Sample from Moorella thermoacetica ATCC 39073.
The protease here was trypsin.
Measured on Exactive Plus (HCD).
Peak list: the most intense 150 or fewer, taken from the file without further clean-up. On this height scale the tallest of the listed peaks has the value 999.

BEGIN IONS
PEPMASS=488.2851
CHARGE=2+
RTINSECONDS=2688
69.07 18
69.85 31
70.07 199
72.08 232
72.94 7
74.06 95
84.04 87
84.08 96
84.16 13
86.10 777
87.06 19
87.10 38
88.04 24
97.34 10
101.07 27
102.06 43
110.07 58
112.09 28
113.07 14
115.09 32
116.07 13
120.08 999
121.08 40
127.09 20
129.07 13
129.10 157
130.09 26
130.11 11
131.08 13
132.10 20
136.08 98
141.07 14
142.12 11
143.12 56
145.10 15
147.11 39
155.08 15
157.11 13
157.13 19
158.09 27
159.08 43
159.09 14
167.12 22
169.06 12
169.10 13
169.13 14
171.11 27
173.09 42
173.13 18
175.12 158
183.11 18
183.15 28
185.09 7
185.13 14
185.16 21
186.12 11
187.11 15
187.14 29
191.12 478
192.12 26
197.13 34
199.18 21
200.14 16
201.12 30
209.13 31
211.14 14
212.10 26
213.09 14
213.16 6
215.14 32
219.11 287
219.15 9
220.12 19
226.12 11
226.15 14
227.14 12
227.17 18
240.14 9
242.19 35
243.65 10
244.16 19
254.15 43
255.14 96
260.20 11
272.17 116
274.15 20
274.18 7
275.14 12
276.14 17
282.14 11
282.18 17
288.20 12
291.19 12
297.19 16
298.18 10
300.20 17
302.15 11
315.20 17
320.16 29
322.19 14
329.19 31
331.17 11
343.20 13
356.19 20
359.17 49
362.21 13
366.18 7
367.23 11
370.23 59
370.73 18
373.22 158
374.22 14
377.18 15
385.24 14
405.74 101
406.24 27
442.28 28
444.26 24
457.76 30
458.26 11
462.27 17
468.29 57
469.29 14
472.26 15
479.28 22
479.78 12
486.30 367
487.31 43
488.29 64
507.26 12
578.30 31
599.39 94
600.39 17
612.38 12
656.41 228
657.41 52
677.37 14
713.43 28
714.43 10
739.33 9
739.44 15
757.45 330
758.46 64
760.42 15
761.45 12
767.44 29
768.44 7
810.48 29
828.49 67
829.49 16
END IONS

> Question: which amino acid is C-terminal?
Arginine [R].

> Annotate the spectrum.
[(175.12, "y1 +R"), (272.17, "y2 +P"), (373.22, "y3 +T"), (486.30, "y4 +L"), (243.65, "y4 2+"), (599.39, "y5 +I"), (300.20, "y5 2+"), (656.41, "y6 +G"), (757.45, "y7 +T"), (828.49, "y8 +A"), (219.11, "b2 +FA"), (320.16, "b3 +T"), (377.18, "b4 +G"), (157.11, "y1-H2O"), (158.09, "y1-NH3"), (255.14, "y2-NH3"), (356.19, "y3-NH3"), (468.29, "y4-H2O"), (291.19, "y5-H2O 2+"), (739.44, "y7-H2O"), (370.23, "y7-H2O 2+"), (810.48, "y8-H2O"), (405.74, "y8-H2O 2+"), (302.15, "b3-H2O"), (359.17, "b4-H2O"), (472.26, "b5-H2O"), (191.12, "a2"), (479.28, "p-H2O 2+"), (488.29, "p 2+"), (131.08, "int(TG-CO)"), (141.07, "int(TG-H2O)"), (143.12, "int(GI-CO)"), (145.10, "int(AT-CO)"), (155.08, "int(AT-H2O)"), (159.08, "int(TG)"), (171.11, "int(GI)"), (173.09, "int(AT)"), (187.14, "int(LT-CO)"), (197.13, "int(LT-H2O)"), (199.18, "int(IL-CO)"), (215.14, "int(LT)"), (227.17, "int(IL)"), (343.20, "int(ATGI)"), (385.24, "int(TGIL)"), (70.07, "immonium P"), (74.06, "immonium T"), (86.10, "immonium L/I"), (112.09, "immonium R-NH3"), (120.08, "immonium F"), (87.10, "immonium L/I 13C"), (121.08, "immonium F 13C"), (192.12, "a2 13C"), (220.12, "b2 13C"), (370.73, "y7-H2O 2+ 13C"), (374.22, "y3 13C"), (406.24, "y8-H2O 2+ 13C"), (479.78, "p-H2O 2+ 13C"), (487.31, "y4 13C"), (600.39, "y5 13C"), (657.41, "y6 13C"), (758.46, "y7 13C"), (829.49, "y8 13C")]

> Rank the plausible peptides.
#1 FATGILTPR - 99%

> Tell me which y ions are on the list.
y1, y2, y3, y4, y5, y6, y7 and y8.

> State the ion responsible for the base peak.
That peak, m/z 120.08, is immonium F: the immonium ion of phenylalanine.

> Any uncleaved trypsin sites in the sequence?
No site was missed.